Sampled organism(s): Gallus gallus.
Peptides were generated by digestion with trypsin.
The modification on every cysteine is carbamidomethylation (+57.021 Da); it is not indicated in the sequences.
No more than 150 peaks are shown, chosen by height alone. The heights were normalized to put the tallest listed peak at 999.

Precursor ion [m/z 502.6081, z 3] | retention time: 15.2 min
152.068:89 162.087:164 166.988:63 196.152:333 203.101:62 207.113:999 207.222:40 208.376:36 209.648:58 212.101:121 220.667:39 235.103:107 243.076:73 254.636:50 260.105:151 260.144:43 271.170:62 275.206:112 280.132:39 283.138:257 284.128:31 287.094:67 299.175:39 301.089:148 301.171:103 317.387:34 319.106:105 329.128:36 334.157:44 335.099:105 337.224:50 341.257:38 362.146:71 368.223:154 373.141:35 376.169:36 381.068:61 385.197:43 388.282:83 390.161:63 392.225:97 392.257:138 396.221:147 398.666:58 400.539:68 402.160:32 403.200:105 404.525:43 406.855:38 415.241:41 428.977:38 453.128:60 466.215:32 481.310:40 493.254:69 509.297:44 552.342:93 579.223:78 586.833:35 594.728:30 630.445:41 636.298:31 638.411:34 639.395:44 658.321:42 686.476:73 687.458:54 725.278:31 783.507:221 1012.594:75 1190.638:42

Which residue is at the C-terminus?
Residue: lysine (K).

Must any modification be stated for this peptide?
No, none.

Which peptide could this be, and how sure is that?
#1 SFVCSAAPGGALLKK (near certain)

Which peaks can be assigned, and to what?
207.113 a(2) | 283.138 internal APGG | 783.507 y(8) | 396.221 internal PGGAL | 392.257 y(8)^2 | 212.101 internal PGG | 275.206 y(2) | 235.103 b(2) | 319.106 internal CSA | 388.282 y(3) | 1012.594 y(11) | 686.476 y(7) | 299.175 internal GGAL | 586.833 y(12)^2

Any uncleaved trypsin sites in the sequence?
Uncut after K14; total 1.